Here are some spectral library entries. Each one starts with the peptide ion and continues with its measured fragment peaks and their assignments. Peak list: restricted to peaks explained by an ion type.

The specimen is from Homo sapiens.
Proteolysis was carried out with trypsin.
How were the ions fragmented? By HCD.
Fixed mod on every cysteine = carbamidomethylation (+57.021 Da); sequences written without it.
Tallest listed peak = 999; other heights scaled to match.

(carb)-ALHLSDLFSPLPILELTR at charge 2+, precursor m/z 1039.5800
1600.880 | 999 (y14)
365.192 | 982 (b3)
1051.648 | 804 (y9)
1138.680 | 788 (y10)
1285.748 | 746 (y11)
478.274 | 560 (b4)
680.331 | 492 (b6)
1713.961 | 455 (y15)
1398.831 | 444 (y12)
793.416 | 400 (b7)
120.080 | 374 (imm(F))
841.514 | 325 (y7)
1513.844 | 292 (y13)
175.118 | 254 (y1)
251.149 | 222 (int. LH)
337.197 | 208 (a3)
926.021 | 192 (y16^2)
940.487 | 170 (b8)
565.303 | 162 (b5)
183.148 | 160 (int. PL-28)
1027.516 | 143 (b9)
199.180 | 127 (int. IL-28)
917.011 | 125 (y16-18^2)
389.250 | 120 (y3)
228.133 | 118 (b2)
1009.518 | 117 (b9-18)
223.155 | 79 (int. LH-28)
453.204 | 77 (int. HLSD)
201.124 | 67 (int. LS)
197.128 | 66 (int. LT-18)
227.174 | 64 (int. IL)
922.464 | 64 (b8-18)
1031.069 | 59 (p-17^2)
215.139 | 58 (int. LT)
631.372 | 56 (y5)
211.143 | 50 (int. PL)
173.128 | 47 (int. LS-28)
Posterior probability: 0.99

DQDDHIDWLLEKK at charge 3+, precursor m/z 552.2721
517.333 | 999 (y4)
129.102 | 667 (y1-18)
706.368 | 547 (y11^2)
275.207 | 491 (y2)
159.091 | 397 (imm(W))
147.112 | 381 (y1)
839.310 | 367 (b7)
816.489 | 303 (y6)
240.133 | 280 (int. EK-18)
591.333 | 260 (y9^2)
630.415 | 254 (y5)
1025.388 | 254 (b8)
931.518 | 247 (y7)
404.248 | 141 (y3)
368.118 | 136 (int. DDH)
227.065 | 132 (b2-17)
386.239 | 131 (y3-18)
110.071 | 125 (imm(H))
244.092 | 121 (b2)
130.086 | 106 (y1-17)
257.196 | 90 (y2-18)
408.754 | 88 (y6^2)
243.132 | 59 (int. LE)
258.144 | 59 (int. EK)
Posterior probability: 0.99